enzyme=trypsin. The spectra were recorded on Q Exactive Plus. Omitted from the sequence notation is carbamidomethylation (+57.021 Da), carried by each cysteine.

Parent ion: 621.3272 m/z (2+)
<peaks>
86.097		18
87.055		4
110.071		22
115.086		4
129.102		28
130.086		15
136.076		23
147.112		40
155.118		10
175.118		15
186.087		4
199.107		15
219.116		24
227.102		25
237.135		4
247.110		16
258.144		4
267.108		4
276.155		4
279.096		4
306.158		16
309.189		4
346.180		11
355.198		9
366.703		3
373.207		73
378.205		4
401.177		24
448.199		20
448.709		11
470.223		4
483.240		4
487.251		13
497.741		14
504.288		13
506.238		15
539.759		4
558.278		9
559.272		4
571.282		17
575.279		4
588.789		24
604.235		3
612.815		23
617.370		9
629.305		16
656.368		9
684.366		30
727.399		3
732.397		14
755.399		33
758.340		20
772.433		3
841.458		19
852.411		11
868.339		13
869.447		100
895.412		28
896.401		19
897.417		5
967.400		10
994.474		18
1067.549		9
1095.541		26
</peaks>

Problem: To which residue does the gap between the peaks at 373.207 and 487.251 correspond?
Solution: Taking the difference yields 114.044, in agreement with asparagine (N), residue mass 114.043.

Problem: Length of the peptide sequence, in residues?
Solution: A total of 11 residues.

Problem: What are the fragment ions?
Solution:
147.112	y(1)
276.155	y(2)
373.207	y(3)
487.251	y(4)
401.177	b(3)
571.282	b(5)
684.366	b(6)
755.399	b(7)
378.205	b(7)++
869.447	b(8)
1095.541	b(10)
129.102	y(1)-H2O
130.086	y(1)-NH3
258.144	y(2)-H2O
355.198	y(3)-H2O
470.223	y(4)-NH3
539.759	b(10)-NH3++
656.368	a(6)
1067.549	a(10)
612.815	prec-NH3++
186.087	internal AN
199.107	internal PE-CO
227.102	internal PE
86.097	imm L/I
87.055	imm N

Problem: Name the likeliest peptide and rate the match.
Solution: REDGLIANPEK (prob. 0.99)
Likely also present: GEHTEAEGGVYDISNKR (3+), giving y(1) 175.118, y(4) 504.288, y(5) 617.370, y(6) 732.397, b(9) 868.339